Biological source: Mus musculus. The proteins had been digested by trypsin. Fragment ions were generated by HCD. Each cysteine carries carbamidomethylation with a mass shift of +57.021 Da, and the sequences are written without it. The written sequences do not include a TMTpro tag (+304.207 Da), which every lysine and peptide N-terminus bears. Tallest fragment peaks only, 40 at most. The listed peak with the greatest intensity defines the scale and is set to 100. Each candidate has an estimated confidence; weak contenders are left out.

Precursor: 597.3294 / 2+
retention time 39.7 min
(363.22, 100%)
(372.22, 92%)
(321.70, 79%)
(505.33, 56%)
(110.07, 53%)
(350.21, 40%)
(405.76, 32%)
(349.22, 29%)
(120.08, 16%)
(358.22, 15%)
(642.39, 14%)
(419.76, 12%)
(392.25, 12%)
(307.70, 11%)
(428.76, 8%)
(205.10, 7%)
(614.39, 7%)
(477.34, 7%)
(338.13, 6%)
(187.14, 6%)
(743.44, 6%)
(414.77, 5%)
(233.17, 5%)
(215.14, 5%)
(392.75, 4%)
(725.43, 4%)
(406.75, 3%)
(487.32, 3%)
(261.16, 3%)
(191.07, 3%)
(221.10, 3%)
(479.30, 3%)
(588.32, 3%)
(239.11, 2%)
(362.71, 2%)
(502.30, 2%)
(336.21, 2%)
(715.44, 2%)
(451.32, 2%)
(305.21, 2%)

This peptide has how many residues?
8 residues.

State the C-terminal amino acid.
Aspartate (D)

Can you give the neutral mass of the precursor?
1192.644 Da, found by subtracting 1.00728 from the m/z and multiplying the difference by 2.

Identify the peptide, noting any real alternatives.
SLHTLFGD (prob. 0.98)

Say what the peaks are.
{"110.07": "imm H", "120.08": "imm F", "187.14": "internal-TL-CO", "191.07": "y2", "205.10": "internal-FG", "215.14": "internal-TL", "221.10": "internal-HT-H2O", "233.17": "internal-LF-CO", "239.11": "internal-HT", "261.16": "internal-LF", "305.21": "tag ion", "338.13": "y3", "363.22": "b4-H2O^2", "372.22": "b4^2", "392.25": "b1", "419.76": "b5-H2O^2", "428.76": "b5^2", "477.34": "a2", "487.32": "b2-H2O", "502.30": "b6^2", "505.33": "b2", "588.32": "precursor-H2O^2", "614.39": "a3", "642.39": "b3", "715.44": "a4", "725.43": "b4-H2O", "743.44": "b4"}

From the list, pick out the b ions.
b1, b2, b3, b4, b5 and b6.

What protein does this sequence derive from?
Albumin (Alb, P07724), residues 89 to 96; the same sequence is also encoded elsewhere (other genes: 2).

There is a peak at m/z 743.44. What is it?
m/z 743.44 = b4; the first 4 residues (SLHT), charge 1+.